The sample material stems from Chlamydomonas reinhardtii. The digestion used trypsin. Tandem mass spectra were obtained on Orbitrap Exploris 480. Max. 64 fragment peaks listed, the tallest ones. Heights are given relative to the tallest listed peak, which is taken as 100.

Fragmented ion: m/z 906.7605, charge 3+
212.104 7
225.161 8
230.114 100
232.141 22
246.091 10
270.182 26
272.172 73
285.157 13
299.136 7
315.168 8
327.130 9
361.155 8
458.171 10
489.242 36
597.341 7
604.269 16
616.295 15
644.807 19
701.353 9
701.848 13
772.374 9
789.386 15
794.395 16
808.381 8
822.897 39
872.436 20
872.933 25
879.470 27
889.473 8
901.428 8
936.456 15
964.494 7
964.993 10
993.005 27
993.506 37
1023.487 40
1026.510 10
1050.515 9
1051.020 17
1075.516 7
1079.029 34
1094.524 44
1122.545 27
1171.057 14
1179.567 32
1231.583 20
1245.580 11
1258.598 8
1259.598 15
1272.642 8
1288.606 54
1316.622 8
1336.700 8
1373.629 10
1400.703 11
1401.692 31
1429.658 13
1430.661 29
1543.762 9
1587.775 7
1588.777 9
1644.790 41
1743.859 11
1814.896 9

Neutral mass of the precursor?
With 1.00728 as the proton mass, (m/z − 1.00728) × 3 = 2717.260 Da.

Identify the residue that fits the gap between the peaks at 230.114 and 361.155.
The residue matching the gap of 131.041 is methionine (M), residue mass 131.040.

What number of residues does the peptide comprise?
A total of 26 residues.

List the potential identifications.
TGAMNSGDGIAVGWLGHASFK[Carbamidomethyl]DQEGR
Reliability: 90%
Also possible: none

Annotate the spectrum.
{"b3-H2O": 212.104, "b3": 230.114, "y2": 232.141, "internal MN": 246.091, "b4": 361.155, "b5-NH3": 458.171, "y4": 489.242, "y5": 604.269, "y10^2+": 616.295, "y11^2+": 644.807, "y12^2+": 701.353, "y12^2+ M+1": 701.848, "y6": 789.386, "y13^2+": 794.395, "y14^2+": 822.897, "y15^2+": 872.436, "y15^2+ M+1": 872.933, "y7": 936.456, "y17^2+": 964.494, "y17^2+ M+1": 964.993, "y18^2+": 993.005, "y18^2+ M+1": 993.506, "y8": 1023.487, "y19^2+": 1050.515, "y19^2+ M+1": 1051.020, "y20^2+": 1079.029, "y9": 1094.524, "y21^2+": 1122.545, "y10": 1231.583, "y11": 1288.606, "y12": 1401.692, "y13": 1587.775, "y13 M+1": 1588.777, "y14": 1644.790, "y15": 1743.859, "y16": 1814.896}

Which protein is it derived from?
Photosystem II CP47 reaction center protein (psbB, P37255), residues 327 to 352.

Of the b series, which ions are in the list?
b3 and b4.

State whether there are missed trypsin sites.
It has none.